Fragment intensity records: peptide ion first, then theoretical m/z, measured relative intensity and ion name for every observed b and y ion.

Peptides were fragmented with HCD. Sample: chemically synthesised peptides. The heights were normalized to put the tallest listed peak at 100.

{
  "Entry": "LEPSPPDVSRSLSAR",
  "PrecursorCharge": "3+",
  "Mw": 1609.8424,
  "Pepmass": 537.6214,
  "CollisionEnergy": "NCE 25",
  "mz": [175.119, 243.134, 340.187, 345.206, 388.722, 427.219, 438.257, 495.770, 533.304, 544.296, 592.823, 636.339, 639.838, 683.354, 684.865, 749.386, 875.506],
  "intensity": [1, 18, 1, 1, 1, 1, 4, 1, 1, 5, 31, 11, 3, 1, 100, 1, 1],
  "annotation": ["y1+", "b2+", "b3+", "y6++", "y7++", "b4+", "y8++", "y9++", "y5+", "y10++", "y11++", "y12++", "b12++", "b13++", "y13++", "y14++", "y8+"]
}

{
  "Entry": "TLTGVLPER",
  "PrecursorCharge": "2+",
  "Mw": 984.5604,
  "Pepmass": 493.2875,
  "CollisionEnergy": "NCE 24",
  "mz": [175.119, 215.139, 257.653, 307.187, 316.187, 335.698, 373.208, 386.222, 401.214, 442.764, 472.277, 514.298, 585.361, 613.367, 670.388, 771.436, 884.520],
  "intensity": [2, 36, 1, 1, 8, 1, 2, 12, 19, 1, 3, 25, 1, 8, 30, 100, 1],
  "annotation": ["y1+", "b2+", "y4++", "y5++", "b3+", "y6++", "b4+", "y7++", "y3+", "y8++", "b5+", "y4+", "b6+", "y5+", "y6+", "y7+", "y8+"]
}

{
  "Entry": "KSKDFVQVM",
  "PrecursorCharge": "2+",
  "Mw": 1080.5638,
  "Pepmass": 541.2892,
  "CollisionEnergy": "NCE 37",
  "mz": [150.058, 216.134, 249.127, 344.229, 353.200, 417.229, 459.256, 606.325, 705.393, 833.452, 932.520],
  "intensity": [100, 10, 50, 7, 9, 6, 13, 25, 44, 58, 7],
  "annotation": ["y1+", "b2+", "y2+", "b3+", "b6++", "b7++", "b4+", "b5+", "b6+", "b7+", "b8+"]
}

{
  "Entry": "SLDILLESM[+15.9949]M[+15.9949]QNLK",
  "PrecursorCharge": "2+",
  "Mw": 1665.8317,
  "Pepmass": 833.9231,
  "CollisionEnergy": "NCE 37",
  "mz": [147.113, 201.123, 260.197, 316.150, 374.240, 429.234, 442.204, 502.298, 542.318, 649.334, 655.403, 796.369, 883.401, 1012.444, 1125.528, 1238.612],
  "intensity": [6, 54, 4, 100, 9, 20, 1, 5, 6, 5, 1, 2, 6, 5, 4, 1],
  "annotation": ["y1+", "b2+", "y2+", "b3+", "y3+", "b4+", "y7++", "y4+", "b5+", "y5+", "b6+", "y6+", "y7+", "y8+", "y9+", "y10+"]
}

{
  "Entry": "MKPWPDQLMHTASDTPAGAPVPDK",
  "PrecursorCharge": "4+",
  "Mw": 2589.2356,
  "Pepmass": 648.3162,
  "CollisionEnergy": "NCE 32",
  "mz": [147.113, 260.143, 262.140, 278.160, 313.679, 359.193, 426.235, 458.261, 543.275, 555.314, 626.351, 632.802, 679.317, 683.372, 718.844, 754.409, 762.360, 819.874, 851.462, 870.398, 982.953, 1018.472, 1024.491, 1436.681],
  "intensity": [16, 12, 6, 22, 2, 100, 36, 4, 3, 52, 5, 3, 1, 47, 9, 23, 4, 21, 13, 45, 6, 2, 4, 1],
  "annotation": ["y1+", "b2+", "y2+", "y5++", "y6++", "y3+", "y9++", "y4+", "b4+", "y5+", "y6+", "b10++", "b19+++", "y7+", "b12++", "y8+", "b13++", "b14++", "y9+", "b15++", "b18++", "b19++", "y20++", "b12+"]
}

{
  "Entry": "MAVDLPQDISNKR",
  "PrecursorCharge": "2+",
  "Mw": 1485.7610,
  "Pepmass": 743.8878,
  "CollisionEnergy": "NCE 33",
  "mz": [175.119, 203.085, 302.153, 303.214, 417.180, 417.257, 430.733, 479.259, 504.289, 530.264, 535.801, 593.315, 617.373, 627.317, 642.849, 678.367, 732.400, 755.376, 860.458, 957.511, 983.487, 1070.595, 1185.622, 1284.691, 1355.728],
  "intensity": [6, 31, 8, 2, 28, 1, 1, 30, 7, 4, 12, 4, 13, 1, 6, 2, 7, 1, 7, 100, 1, 9, 15, 3, 1],
  "annotation": ["y1+", "b2+", "b3+", "y2+", "b4+", "y3+", "y7++", "y8++", "y4+", "b5+", "y9++", "y10++", "y5+", "b6+", "y11++", "y12++", "y6+", "b7+", "y7+", "y8+", "b9+", "y9+", "y10+", "y11+", "y12+"]
}

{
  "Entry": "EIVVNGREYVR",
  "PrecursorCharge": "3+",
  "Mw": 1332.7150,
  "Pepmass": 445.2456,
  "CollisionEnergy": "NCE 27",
  "mz": [175.119, 243.134, 274.187, 342.202, 361.701, 390.212, 437.251, 447.233, 496.767, 546.301, 566.293, 602.844, 779.416, 893.459],
  "intensity": [4, 3, 1, 1, 1, 10, 1, 68, 99, 100, 1, 3, 1, 1],
  "annotation": ["y1+", "b2+", "y2+", "b3+", "y5++", "y6++", "y3+", "y7++", "y8++", "y9++", "y4+", "y10++", "y6+", "y7+"]
}

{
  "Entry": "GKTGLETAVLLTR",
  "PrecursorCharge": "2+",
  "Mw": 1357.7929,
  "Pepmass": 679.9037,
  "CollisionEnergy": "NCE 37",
  "mz": [175.119, 186.124, 276.167, 287.171, 344.187, 344.193, 389.251, 457.277, 502.335, 601.403, 651.393, 672.440, 773.488, 902.531, 1015.615, 1072.636, 1173.684],
  "intensity": [28, 76, 15, 16, 7, 7, 14, 4, 19, 16, 4, 28, 74, 82, 28, 83, 100],
  "annotation": ["y1+", "b2+", "y2+", "b3+", "b7++", "b4+", "y3+", "b5+", "y4+", "y5+", "y12++", "y6+", "y7+", "y8+", "y9+", "y10+", "y11+"]
}

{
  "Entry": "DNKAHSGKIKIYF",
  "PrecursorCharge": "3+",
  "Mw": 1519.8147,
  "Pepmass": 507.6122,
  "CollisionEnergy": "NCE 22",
  "mz": [166.086, 230.077, 283.638, 327.154, 329.150, 419.712, 476.254, 478.284, 540.301, 546.814, 566.268, 582.332, 596.844, 646.380, 678.375, 683.413, 955.561],
  "intensity": [87, 20, 12, 8, 45, 32, 13, 57, 15, 11, 27, 51, 64, 86, 100, 21, 12],
  "annotation": ["y1+", "b2+", "b5++", "b6++", "y2+", "b8++", "b9++", "y8++", "b10++", "y9++", "b5+", "y10++", "b11++", "y11++", "b12++", "y5+", "y8+"]
}

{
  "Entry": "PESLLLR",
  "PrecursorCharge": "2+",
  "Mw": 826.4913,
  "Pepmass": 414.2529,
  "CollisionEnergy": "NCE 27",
  "mz": [175.119, 227.103, 288.203, 314.135, 401.287, 427.219, 514.371, 601.403, 730.446],
  "intensity": [11, 33, 5, 5, 12, 4, 9, 100, 71],
  "annotation": ["y1+", "b2+", "y2+", "b3+", "y3+", "b4+", "y4+", "y5+", "y6+"]
}

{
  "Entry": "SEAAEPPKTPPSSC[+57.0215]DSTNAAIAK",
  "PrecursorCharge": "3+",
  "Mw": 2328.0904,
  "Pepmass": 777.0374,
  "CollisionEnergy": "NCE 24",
  "mz": [147.113, 217.082, 218.150, 288.119, 331.234, 359.156, 402.271, 473.308, 488.199, 504.753, 525.748, 553.280, 569.264, 585.251, 587.351, 596.796, 640.312, 661.306, 688.399, 709.833, 720.327, 760.357, 775.431, 777.841, 810.399, 821.357, 824.404, 871.881, 872.930, 890.458, 911.447, 921.457, 928.902, 964.421, 985.978, 999.939, 1008.500, 1021.497, 1050.488, 1056.481, 1057.015, 1092.000, 1137.521, 1192.584, 1224.552, 1279.616, 1321.605, 1418.658, 1519.706],
  "intensity": [1, 11, 3, 17, 1, 12, 1, 1, 18, 1, 2, 1, 3, 1, 1, 1, 1, 1, 3, 10, 1, 1, 5, 3, 1, 1, 1, 1, 5, 6, 5, 100, 1, 1, 10, 1, 1, 8, 3, 1, 9, 1, 2, 2, 1, 1, 2, 2, 1],
  "annotation": ["y1+", "b2+", "y2+", "b3+", "y3+", "b4+", "y4+", "y5+", "b5+", "b10++", "y10++", "b11++", "y11++", "b6+", "y6+", "b12++", "b13++", "y13++", "y7+", "y14++", "b14++", "y15++", "y8+", "b15++", "b8+", "b16++", "y16++", "b17++", "y17++", "y9+", "b9+", "y18++", "b18++", "b19++", "y19++", "b20++", "b10+", "y20++", "y10+", "b21++", "y21++", "b22++", "y11+", "b12+", "y12+", "b13+", "y13+", "y14+", "y15+"]
}

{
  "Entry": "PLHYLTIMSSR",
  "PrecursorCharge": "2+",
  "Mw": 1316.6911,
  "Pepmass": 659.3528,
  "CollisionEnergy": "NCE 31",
  "mz": [175.119, 211.144, 262.151, 348.203, 480.223, 511.266, 554.284, 593.308, 610.826, 624.350, 694.355, 725.398, 807.439, 838.482, 969.523, 970.503, 1107.562, 1143.587, 1220.646],
  "intensity": [6, 5, 2, 29, 8, 10, 100, 11, 9, 5, 35, 2, 58, 1, 1, 76, 18, 1, 2],
  "annotation": ["y1+", "b2+", "y2+", "b3+", "y4+", "b4+", "y9++", "y5+", "y10++", "b5+", "y6+", "b6+", "y7+", "b7+", "b8+", "y8+", "y9+", "b10+", "y10+"]
}